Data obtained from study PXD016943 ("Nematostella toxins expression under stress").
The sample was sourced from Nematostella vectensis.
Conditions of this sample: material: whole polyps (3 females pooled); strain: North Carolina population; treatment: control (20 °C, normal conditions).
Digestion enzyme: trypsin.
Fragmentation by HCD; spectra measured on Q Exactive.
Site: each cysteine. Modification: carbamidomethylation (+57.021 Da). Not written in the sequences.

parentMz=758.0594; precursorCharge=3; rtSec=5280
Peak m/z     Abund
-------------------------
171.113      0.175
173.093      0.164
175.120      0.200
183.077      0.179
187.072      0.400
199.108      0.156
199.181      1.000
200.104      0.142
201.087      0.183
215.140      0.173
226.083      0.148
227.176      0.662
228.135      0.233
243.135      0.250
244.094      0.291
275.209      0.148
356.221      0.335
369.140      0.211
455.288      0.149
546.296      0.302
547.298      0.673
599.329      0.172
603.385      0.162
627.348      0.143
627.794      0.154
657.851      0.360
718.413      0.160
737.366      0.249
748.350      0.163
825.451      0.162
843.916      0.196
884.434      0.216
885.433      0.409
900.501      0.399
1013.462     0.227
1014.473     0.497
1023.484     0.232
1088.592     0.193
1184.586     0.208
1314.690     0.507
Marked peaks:
171.113 internal AV
173.093 internal EA-CO
183.077 internal EA-H2O
187.072 internal EG
199.181 a2
201.087 internal EA
215.140 internal LE-CO
226.083 internal EN-H2O
227.176 b2
243.135 internal LE
244.094 internal EN
275.209 y2
356.221 b3
603.385 y6
657.851 y13^2
718.413 y7
843.916 y16^2
1023.484 y19^2
1088.592 y11
1314.690 y13
Leading candidate: ILEMVENEPEGEALDASAVKK (prob. 0.90)
Molecular formula: C97H162N24O36S
Calculated monoisotopic mass: 2271.1304 Da
Mass error: +11.4 ppm
Backbone bonds with an ion: 8 of 20
Residues whose order the peaks leave open: M4-V5, E6-E8, P9-E10, G11-L14, A16-V19